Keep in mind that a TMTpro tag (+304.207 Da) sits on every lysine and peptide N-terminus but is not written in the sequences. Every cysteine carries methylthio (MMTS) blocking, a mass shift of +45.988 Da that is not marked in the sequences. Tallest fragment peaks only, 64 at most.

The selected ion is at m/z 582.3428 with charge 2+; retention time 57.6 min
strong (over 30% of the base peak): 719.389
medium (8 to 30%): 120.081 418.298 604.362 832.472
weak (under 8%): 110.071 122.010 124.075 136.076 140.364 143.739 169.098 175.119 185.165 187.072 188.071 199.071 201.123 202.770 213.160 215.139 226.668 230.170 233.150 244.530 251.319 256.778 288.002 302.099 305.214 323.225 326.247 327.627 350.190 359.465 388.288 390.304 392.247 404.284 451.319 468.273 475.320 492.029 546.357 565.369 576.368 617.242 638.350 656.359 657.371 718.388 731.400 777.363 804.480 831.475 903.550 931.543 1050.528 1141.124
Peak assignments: 233.150 (y_2) | 418.298 (b_1) | 475.320 (b_2) | 604.362 (b_3) | 719.389 (b_4) | 832.472 (b_5) | 931.543 (b_6) | 215.139 (y_2-H2O) | 390.304 (a_1) | 576.368 (a_3) | 804.480 (a_5) | 903.550 (a_6) | 185.165 (internal IV-CO) | 187.072 (internal GE) | 213.160 (internal IV) | 302.099 (internal GED) | 326.247 (internal IVI) | 305.214 (intact tag)
Assignment: LGEDIVIT (0.98)
Molecular formula: C46[13C]7H91N9[15N]2O17; Calculated mass: 1162.6770 Da; Error: -5.1 ppm; Explained intensity: 62%; Backbone bonds with an ion: 6 of 7; Source protein: Acyl-coenzyme A thioesterase 13 (ACOT13, Q9NPJ3); Organism: Homo sapiens; Peptide ends: one end was not made by the enzyme; Order taken from the database: I7-T8

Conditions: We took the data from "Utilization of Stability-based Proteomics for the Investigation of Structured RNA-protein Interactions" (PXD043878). The sample originates from Homo sapiens. Enzyme used for proteolysis: trypsin. The spectra come from Orbitrap Exploris 480, and fragmentation was by HCD.